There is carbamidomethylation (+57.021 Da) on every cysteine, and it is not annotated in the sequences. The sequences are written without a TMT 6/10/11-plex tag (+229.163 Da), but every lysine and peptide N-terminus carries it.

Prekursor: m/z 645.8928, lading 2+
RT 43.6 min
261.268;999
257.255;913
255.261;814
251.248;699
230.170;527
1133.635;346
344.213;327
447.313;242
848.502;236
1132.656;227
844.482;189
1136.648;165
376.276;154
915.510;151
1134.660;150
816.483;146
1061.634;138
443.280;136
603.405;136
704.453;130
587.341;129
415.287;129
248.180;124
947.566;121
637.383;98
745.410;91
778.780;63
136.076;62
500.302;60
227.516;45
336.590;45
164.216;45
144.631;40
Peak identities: y1 +K 376.276, y2 +A 447.313, y4 +GV 603.405, y5 +T 704.453, y7 +GS 848.502, y8 +V 947.566, b1 +N 344.213, b2 +V 443.280, b3 +G 500.302, b4 +S 587.341, b6 +TG 745.410, b7 +V 844.482, b8 +A 915.510, a2 415.287, a7 816.483, precursor-NH3(2+) 637.383, cleaved tag 230.170
Best candidate: NVGSTGVAK
Posterior probability: 99%
PTMs: only the fixed ones
Elemental formula: C50[13C]8H101N13[15N]2O17
Monoisotopic mass: 1289.7709 Da
Mass error: +0.1 ppm
Intensity explained: 38%
Cleavages seen: 8 of 8
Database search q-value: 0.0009
Species: Mus musculus
Observed mass: 1289.771 Da
Stretches of unproven order: none

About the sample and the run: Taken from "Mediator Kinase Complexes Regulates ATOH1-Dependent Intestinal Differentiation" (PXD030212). Origin (species): Mus musculus. The proteins were cleaved with trypsin. Spectrometer: Orbitrap Exploris 480.